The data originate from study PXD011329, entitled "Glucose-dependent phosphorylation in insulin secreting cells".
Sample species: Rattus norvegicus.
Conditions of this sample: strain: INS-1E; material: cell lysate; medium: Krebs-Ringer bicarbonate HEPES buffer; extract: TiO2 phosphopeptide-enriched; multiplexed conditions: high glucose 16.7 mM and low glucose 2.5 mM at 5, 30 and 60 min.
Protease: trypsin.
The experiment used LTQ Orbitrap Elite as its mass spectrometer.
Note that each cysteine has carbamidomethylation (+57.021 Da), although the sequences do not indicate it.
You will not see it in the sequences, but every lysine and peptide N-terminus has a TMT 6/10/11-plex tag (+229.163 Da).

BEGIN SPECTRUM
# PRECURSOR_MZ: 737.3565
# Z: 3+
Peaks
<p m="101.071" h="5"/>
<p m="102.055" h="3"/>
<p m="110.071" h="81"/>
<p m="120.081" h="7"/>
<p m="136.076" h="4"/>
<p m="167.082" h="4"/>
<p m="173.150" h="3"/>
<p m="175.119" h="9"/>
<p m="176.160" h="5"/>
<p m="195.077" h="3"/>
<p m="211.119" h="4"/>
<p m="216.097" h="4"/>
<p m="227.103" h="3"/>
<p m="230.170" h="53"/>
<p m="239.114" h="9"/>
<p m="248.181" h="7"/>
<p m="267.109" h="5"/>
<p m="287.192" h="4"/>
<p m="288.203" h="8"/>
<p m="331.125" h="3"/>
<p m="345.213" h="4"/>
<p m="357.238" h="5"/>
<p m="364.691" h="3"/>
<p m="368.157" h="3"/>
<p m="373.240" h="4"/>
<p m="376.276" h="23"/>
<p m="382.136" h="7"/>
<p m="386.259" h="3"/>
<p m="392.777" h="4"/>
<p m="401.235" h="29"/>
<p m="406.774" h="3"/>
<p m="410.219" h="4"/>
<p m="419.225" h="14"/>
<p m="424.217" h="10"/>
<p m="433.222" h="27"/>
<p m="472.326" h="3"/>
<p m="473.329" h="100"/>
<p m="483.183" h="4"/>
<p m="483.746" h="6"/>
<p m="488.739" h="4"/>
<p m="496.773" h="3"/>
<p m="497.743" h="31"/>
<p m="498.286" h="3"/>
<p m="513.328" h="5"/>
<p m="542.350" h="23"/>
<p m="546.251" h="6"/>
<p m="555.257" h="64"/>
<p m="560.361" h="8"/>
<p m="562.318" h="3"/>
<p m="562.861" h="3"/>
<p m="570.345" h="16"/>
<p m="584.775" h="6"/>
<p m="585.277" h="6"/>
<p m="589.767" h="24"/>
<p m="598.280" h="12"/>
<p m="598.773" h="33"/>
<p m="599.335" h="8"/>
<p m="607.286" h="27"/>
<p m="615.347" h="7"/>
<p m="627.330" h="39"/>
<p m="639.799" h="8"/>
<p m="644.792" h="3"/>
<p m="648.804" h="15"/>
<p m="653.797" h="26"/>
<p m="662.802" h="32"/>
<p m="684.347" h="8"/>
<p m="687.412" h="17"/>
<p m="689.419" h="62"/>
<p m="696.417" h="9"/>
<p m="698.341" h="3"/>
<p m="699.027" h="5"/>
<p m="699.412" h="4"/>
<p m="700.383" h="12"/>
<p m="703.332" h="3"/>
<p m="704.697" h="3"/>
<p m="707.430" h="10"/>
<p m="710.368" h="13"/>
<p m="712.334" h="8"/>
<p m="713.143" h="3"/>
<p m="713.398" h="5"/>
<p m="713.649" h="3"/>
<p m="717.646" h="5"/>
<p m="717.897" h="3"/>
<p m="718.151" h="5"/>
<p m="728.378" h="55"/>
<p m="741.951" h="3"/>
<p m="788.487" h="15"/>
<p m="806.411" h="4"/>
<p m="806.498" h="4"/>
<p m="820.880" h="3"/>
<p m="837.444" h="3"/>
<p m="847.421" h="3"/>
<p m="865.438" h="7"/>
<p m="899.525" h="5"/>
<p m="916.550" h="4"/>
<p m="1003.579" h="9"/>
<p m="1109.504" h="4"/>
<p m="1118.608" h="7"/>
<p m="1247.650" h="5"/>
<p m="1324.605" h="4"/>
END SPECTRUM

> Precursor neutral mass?
2209.048 Da [(m/z − 1.00728) × 3].

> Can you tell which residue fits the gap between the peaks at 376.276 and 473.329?
The gap comes to 97.053. The residue that fits is proline (P), residue mass 97.053.

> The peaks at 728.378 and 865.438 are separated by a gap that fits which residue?
Gap of 137.060 observed, consistent with residue mass 137.059 for histidine (H).

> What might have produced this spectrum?
GNPETHEDSQVFS[+79.9663]PK
Chance of being right: 0.98
Other contenders: -

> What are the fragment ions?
{"376.28": "y1", "473.33": "y2", "287.19": "b1", "401.24": "b2", "498.29": "b3", "627.33": "b4", "728.38": "b5", "865.44": "b6", "433.22": "b6 2+", "497.74": "b7 2+", "1109.50": "b8", "555.26": "b8 2+", "598.77": "b9 2+", "1324.61": "b10", "662.80": "b10 2+", "712.33": "b11 2+", "542.35": "y3-H3PO4", "689.42": "y4-H3PO4", "345.21": "y4-H3PO4 2+", "788.49": "y5-H3PO4", "916.55": "y6-H3PO4", "1003.58": "y7-H3PO4", "1118.61": "y8-H3PO4", "1247.65": "y9-H3PO4", "710.37": "b5-H2O", "847.42": "b6-H2O", "424.22": "b6-H2O 2+", "488.74": "b7-H2O 2+", "546.25": "b8-H2O 2+", "589.77": "b9-H2O 2+", "653.80": "b10-H2O 2+", "703.33": "b11-H2O 2+", "373.24": "a2", "599.34": "a4", "700.38": "a5", "837.44": "a6", "704.70": "parent-H3PO4 3+", "211.12": "int(TH-CO)", "216.10": "int(SQ)", "227.10": "int(PE)", "239.11": "int(TH)", "267.11": "int(HE)", "331.13": "int(DSQ)", "368.16": "int(ETH)", "382.14": "int(HED)", "483.18": "int(THED)", "101.07": "imm(Q)", "102.06": "imm(E)", "110.07": "imm(H)", "120.08": "imm(F)", "230.17": "cleaved tag"}

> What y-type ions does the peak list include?
y1 and y2.

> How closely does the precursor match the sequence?
From the calculated m/z, 737.3559, an error of +0.8 ppm follows.

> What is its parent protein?
Zinc finger CCCH type containing 13 (Zc3h13, E9PSN4), residues 1055 to 1069.